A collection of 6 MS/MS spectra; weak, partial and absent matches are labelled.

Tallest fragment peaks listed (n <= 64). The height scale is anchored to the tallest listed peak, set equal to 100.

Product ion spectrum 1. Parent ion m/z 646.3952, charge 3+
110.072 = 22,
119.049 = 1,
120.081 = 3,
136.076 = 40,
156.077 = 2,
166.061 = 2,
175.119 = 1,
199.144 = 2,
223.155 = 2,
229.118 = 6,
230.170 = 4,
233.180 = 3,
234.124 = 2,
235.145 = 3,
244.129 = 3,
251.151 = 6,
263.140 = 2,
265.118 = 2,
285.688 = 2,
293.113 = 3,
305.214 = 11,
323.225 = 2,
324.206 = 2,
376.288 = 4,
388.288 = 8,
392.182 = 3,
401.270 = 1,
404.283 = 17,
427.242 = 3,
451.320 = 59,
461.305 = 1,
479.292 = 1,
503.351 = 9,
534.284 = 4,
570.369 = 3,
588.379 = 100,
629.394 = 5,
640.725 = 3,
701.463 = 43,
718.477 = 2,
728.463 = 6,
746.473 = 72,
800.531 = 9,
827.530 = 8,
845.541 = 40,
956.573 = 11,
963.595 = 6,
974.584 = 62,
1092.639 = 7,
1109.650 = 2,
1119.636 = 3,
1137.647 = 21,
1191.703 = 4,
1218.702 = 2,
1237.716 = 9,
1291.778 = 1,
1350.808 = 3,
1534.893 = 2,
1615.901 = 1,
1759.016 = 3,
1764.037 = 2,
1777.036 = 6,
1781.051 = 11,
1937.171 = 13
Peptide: [TMTpro]-LLNTVDYIIHK[TMTpro] 40%
What each peak is:
110.072  Imm-H
136.076  Imm-Y
223.155  int. IH-CO
251.151  int. IH
305.214  cleaved tag
392.182  int. DYI
451.320  y1
570.369  y2-H2O
588.379  y2
640.725  parent-NH3(3+)
701.463  y3
718.477  a4
728.463  b4-H2O
746.473  b4
827.530  b5-H2O
845.541  b5
1092.639  y6
1191.703  y7
1218.702  b8-H2O
1937.171  parent

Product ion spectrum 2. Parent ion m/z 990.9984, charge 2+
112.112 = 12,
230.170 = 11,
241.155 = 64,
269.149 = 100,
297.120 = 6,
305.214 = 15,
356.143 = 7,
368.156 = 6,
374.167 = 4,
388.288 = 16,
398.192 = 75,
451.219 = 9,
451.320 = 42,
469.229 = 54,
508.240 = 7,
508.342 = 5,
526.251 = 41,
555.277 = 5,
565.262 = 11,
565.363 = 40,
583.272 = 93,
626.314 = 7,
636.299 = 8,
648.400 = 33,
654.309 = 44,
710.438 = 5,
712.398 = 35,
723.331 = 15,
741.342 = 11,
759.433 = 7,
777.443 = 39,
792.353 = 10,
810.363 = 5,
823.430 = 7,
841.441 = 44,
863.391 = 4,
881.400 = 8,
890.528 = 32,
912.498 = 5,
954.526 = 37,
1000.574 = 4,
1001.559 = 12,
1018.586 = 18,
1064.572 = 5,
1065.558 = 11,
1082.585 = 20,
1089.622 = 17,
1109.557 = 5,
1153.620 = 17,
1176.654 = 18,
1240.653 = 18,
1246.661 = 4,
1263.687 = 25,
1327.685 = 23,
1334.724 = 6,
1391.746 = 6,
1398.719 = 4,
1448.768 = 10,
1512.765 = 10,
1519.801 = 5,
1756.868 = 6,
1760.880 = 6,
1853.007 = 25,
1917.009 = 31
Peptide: unknown

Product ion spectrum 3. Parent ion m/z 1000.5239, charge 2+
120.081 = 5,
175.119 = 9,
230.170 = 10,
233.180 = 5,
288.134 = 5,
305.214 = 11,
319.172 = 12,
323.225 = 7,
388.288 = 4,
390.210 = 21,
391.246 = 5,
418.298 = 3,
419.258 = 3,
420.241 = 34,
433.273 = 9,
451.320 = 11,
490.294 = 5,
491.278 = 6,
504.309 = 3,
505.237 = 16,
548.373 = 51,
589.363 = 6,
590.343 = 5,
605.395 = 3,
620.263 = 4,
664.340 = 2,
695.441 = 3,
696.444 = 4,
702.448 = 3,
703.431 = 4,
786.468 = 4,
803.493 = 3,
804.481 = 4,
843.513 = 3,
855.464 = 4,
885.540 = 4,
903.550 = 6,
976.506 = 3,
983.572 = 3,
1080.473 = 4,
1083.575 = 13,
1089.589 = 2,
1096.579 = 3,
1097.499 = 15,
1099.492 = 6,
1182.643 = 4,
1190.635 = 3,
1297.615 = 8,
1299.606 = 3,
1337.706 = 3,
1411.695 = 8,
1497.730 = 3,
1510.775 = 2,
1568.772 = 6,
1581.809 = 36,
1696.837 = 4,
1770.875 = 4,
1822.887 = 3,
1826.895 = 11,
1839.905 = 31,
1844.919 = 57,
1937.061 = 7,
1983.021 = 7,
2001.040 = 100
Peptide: unassigned

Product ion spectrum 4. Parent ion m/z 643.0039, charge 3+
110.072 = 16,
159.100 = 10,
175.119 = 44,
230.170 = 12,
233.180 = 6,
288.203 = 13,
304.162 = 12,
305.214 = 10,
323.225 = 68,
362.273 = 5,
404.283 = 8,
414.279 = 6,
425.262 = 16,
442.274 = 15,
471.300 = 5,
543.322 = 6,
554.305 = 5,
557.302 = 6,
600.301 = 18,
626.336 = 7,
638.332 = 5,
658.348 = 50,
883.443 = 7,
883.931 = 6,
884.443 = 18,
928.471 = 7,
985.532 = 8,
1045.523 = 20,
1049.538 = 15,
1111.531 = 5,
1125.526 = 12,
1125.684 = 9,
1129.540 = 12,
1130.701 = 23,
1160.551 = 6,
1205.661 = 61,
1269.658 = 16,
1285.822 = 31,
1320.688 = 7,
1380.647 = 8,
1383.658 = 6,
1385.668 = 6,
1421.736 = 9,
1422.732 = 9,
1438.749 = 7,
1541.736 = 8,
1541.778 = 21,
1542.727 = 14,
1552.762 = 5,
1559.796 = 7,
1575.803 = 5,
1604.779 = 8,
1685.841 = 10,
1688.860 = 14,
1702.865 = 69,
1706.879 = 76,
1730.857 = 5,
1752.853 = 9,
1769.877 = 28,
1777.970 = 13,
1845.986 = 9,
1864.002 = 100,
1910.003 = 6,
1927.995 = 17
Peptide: no confident match

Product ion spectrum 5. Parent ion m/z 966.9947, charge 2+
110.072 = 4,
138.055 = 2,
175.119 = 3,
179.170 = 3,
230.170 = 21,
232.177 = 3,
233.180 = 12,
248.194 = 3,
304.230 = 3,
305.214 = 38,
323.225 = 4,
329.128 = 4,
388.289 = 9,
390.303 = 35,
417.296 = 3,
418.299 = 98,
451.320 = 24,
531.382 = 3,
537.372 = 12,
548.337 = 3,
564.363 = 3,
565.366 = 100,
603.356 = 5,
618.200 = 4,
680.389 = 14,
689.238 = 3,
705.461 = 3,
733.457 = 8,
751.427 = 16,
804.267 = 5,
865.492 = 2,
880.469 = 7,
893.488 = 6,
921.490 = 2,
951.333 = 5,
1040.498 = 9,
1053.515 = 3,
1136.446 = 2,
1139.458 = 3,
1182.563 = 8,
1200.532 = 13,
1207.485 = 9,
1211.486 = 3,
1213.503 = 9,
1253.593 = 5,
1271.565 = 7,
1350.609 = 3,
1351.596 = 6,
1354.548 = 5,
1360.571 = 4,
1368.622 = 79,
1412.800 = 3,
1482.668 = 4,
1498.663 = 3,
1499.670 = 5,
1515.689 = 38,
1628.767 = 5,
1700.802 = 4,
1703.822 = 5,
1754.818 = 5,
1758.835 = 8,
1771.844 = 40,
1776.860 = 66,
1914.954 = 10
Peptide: no reliable match

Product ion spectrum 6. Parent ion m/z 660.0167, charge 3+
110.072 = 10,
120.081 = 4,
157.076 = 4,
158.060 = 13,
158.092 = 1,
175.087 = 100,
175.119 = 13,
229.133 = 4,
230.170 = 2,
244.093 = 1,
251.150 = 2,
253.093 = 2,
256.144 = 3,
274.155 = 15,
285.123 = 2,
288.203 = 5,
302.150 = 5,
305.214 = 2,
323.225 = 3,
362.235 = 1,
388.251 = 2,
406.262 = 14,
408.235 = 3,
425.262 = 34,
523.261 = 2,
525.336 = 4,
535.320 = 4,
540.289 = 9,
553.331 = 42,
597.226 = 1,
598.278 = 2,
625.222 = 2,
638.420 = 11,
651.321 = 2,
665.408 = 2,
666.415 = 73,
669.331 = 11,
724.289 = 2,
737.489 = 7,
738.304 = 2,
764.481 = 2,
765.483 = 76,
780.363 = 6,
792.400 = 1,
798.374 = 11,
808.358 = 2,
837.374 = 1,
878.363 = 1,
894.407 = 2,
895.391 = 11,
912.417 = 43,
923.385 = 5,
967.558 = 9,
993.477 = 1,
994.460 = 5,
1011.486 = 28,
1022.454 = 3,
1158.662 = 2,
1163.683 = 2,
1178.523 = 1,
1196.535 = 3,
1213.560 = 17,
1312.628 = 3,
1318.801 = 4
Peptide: no reliable match

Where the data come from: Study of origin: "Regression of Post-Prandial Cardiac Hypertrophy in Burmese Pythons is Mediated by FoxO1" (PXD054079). The sample was taken from Python bivittatus. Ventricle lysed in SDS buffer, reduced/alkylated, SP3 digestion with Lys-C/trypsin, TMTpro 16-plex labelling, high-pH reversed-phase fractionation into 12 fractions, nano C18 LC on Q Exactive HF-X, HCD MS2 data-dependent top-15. Protease used: trypsin. The experiment used Q Exactive HF-X as its mass spectrometer. The software merged each recognised isotope cluster into one peak at charge 1.